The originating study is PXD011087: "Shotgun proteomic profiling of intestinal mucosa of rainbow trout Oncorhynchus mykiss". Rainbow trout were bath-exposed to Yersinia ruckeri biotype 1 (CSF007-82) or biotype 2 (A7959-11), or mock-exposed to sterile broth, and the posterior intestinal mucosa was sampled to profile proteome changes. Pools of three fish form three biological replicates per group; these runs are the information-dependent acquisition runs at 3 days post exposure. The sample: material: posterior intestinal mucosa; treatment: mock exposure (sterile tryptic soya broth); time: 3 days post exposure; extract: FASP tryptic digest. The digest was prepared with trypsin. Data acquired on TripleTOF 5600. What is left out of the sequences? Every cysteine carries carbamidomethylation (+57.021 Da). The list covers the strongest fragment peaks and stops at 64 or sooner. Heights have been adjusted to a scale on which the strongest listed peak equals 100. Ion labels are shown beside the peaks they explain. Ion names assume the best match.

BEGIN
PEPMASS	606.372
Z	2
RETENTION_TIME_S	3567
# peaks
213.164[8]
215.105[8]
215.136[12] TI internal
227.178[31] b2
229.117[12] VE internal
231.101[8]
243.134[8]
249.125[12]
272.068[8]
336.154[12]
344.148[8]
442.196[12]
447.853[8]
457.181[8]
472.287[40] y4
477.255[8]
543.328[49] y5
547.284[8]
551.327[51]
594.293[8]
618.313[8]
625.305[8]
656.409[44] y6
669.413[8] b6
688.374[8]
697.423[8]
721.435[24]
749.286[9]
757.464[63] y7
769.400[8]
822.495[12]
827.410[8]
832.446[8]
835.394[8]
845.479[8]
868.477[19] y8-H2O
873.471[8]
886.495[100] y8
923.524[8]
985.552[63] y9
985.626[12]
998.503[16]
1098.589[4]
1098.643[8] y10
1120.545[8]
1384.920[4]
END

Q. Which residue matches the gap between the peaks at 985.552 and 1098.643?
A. Subtraction gives 113.091, which matches the residue mass of leucine or isoleucine (L/I) (113.084).

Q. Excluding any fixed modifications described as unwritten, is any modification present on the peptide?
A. No modifications to list.

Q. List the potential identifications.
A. LLVETIAPSIR [confident]

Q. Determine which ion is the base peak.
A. Ion: y8. m/z: 886.495. Corresponds to the last 8 residues (ETIAPSIR), charge 1+.